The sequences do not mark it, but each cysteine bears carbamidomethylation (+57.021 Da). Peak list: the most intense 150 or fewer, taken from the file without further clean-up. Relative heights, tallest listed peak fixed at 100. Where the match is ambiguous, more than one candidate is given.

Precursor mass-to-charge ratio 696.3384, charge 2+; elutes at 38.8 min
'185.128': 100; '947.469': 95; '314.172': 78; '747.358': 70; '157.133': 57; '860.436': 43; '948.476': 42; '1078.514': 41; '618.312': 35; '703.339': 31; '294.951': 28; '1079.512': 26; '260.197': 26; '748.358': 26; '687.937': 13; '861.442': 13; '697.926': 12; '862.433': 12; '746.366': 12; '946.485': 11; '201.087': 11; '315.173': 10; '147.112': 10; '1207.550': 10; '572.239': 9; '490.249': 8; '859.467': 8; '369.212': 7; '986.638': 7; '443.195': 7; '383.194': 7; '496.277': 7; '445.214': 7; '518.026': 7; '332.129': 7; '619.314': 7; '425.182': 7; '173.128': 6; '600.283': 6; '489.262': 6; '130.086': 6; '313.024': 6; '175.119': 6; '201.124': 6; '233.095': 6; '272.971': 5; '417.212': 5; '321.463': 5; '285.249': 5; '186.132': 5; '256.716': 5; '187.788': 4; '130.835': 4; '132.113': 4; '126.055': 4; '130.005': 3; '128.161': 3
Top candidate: LAEMSLEQDN[Deamidated]IK (85%); else LAEMSLEQ[Deamidated]DNIK (15%)
Localization is not certain.
Precursor mass error: -2.0 ppm
Matched intensity: 74%
Backbone bonds with an ion: 9 of 11
Protein match: General transcription factor 3C polypeptide 3 (GTF3C3, Q9Y5Q9)
Residues: 223-234
Neutral mass: 1390.662 Da
Order taken from the database: L1-A2, D9-N10
Fragment assignments, assuming the first: 185.128: b2 | 947.469: y8 | 314.172: b3 | 747.358: y6 | 157.133: a2 | 860.436: y7 | 948.476: y8 M+1 | 1078.514: y9 | 618.312: y5 | 1079.512: y9 M+1 | 260.197: y2 | 748.358: y6 M+1 | 861.442: y7 M+1 | 201.087: internal-AE | 315.173: b3 M+1 | 147.112: y1 | 1207.550: y10 | 490.249: y4 | 445.214: b4 | 332.129: internal-AEM | 619.314: y5 M+1 | 173.128: internal-SL-CO | 130.086: y1-NH3 | 201.124: internal-SL | 186.132: b2 M+1

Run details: The biological source of the sample is Homo sapiens. Digest: trypsin. The technique used to fragment the peptides was HCD.